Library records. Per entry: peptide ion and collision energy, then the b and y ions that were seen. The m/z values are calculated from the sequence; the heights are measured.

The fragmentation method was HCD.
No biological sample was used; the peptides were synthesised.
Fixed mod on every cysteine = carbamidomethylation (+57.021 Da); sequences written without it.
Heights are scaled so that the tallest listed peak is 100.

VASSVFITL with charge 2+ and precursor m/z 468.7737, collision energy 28
132.102 87 y1
171.113 19 b2
233.150 100 y2
444.245 16 b5
591.314 22 b6

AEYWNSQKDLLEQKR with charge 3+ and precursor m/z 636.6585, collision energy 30
175.119 22 y1
201.087 87 b2
216.140 2 y3++
280.661 2 y4++
303.214 7 y2
337.203 8 y5++
364.150 19 b3
393.745 14 y6++
431.272 19 y3
451.259 3 y7++
515.306 10 y8++
550.230 4 b4
560.315 40 y4
561.746 5 b9++
579.336 5 y9++
618.288 1 b10++
622.852 34 y10++
664.273 1 b5
673.399 28 y5
679.873 83 y11++
751.305 1 b6
772.913 81 y12++
786.483 14 y6
854.444 100 y13++
879.363 1 b7
901.510 19 y7
918.966 9 y14++
1029.605 10 y8
1122.485 6 b9
1157.664 3 y9
1235.569 3 b10
1244.696 5 y10
1348.653 1 b11
1358.739 3 y11

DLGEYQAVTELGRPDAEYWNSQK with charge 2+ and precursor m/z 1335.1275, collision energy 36
147.113 21 y1
229.118 44 b2
275.171 30 y2
286.140 50 b3
362.203 100 y3
415.182 85 b4
476.246 83 y4
578.246 32 b5
662.326 48 y5
697.328 1 y11++
706.304 19 b6
777.341 44 b7
782.381 2 y13++
825.389 26 y6
858.415 4 b16++
876.410 15 b8
897.426 6 y15++
946.961 4 y16++
954.432 6 y7
977.457 4 b9
982.479 10 y17++
1004.468 1 b18++
1025.469 23 y8
1046.508 8 y18++
1097.508 1 b19++
1106.500 2 b10
1128.040 11 y19++
1192.561 2 y20++
1198.046 1 b21++
1219.584 2 b11
1221.072 8 y21++
1237.548 13 y10
1277.614 10 y22++
1432.707 2 b13
1450.671 1 y12

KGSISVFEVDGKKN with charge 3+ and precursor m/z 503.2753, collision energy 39
133.061 19 y1
137.081 2 b3++
186.124 78 b2
223.640 11 y4++
237.140 2 b5++
261.156 69 y2
273.156 11 b3
281.153 10 y5++
330.687 10 y6++
386.240 17 b4
389.251 14 y3
395.209 3 y7++
446.272 58 y4
468.743 5 y8++
473.272 34 b5
561.299 67 y5
572.340 100 b6
660.367 44 y6
690.362 1 y13++
719.409 31 b7
789.410 20 y7
848.451 21 b8
936.479 10 y8
1035.547 1 y9
1122.579 3 y10

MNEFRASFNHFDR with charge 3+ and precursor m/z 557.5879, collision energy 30
175.119 26 y1
246.091 12 b2
287.640 19 y4++
290.146 5 y2
344.662 5 y5++
375.133 3 b3
418.196 1 y6++
418.690 1 b7++
437.214 29 y3
461.712 1 y7++
492.224 1 b8++
574.273 18 y4
575.281 9 y9++
617.775 4 b10++
648.815 31 y10++
688.316 10 y5
713.337 44 y11++
748.822 3 b12++
770.358 100 y12++
835.385 3 y6
836.372 4 b7
983.440 6 b8
993.454 2 y8
1097.483 9 b9